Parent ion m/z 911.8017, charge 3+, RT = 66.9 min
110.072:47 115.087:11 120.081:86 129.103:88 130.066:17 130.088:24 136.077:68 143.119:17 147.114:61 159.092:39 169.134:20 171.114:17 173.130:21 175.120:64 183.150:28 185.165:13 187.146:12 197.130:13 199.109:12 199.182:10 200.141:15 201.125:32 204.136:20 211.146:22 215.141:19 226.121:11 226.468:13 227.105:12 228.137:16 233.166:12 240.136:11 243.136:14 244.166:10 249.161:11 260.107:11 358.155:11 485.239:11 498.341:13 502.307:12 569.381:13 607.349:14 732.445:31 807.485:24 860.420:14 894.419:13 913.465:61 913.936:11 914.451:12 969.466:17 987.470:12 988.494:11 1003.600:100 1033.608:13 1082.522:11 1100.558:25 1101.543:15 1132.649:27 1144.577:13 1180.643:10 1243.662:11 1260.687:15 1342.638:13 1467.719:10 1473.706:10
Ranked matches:
* TVDKPEESTIIEMQEPVSLTFALR, probability 90%
Formula: C120H197N29O41S; Precursor mass error: -4.0 ppm; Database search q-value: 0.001; Precursor neutral mass: 2732.383 Da; Order not fixed by the main ion series: T1-V2, D3-T9, I11-M13, S18-L19, T20-L23
Peak labels:
175.12: y1
607.35: y5
807.49: y7
1003.60: y9
502.31: y9(2+)
1132.65: y10
1260.69: y11
201.13: b2
987.47: b9
1100.56: b10
1473.71: b13
914.45: b16(2+)
1243.66: y11-NH3
969.47: b9-H2O
485.24: b9-H2O(2+)
1082.52: b10-H2O
173.13: a2
120.08: immonium F

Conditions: The protein sample was treated with trypsin for digestion. Acquired with HCD fragmentation.